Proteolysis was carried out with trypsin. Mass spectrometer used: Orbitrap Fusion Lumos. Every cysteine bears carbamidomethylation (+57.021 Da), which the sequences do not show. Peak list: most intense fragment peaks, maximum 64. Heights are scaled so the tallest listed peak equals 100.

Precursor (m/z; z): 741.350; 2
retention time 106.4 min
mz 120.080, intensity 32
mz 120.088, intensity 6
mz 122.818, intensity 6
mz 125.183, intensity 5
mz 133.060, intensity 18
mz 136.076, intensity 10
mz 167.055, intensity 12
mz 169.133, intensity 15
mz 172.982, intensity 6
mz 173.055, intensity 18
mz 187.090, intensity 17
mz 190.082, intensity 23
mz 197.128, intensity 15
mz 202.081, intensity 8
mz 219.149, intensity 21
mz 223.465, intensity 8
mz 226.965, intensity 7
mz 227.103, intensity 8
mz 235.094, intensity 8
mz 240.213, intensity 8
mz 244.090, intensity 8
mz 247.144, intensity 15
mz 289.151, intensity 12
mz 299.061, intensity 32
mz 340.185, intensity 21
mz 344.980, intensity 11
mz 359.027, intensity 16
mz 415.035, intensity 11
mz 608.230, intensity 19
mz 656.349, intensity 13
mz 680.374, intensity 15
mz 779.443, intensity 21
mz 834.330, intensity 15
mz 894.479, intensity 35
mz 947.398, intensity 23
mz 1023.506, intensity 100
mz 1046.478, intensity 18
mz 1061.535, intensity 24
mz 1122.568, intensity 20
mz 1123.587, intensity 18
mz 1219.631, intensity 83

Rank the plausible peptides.
NSNEYPEIVFVGN (secure)

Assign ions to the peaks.
imm F 120.080 | y1 133.060 | imm Y 136.076 | y2-17 173.055 | y2 190.082 | b2 202.081 | y3 289.151 | internal PEI 340.185 | b5 608.230 | b7 834.330 | b8 947.398 | b9 1046.478

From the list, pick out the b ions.
b2, b5, b7, b8 and b9.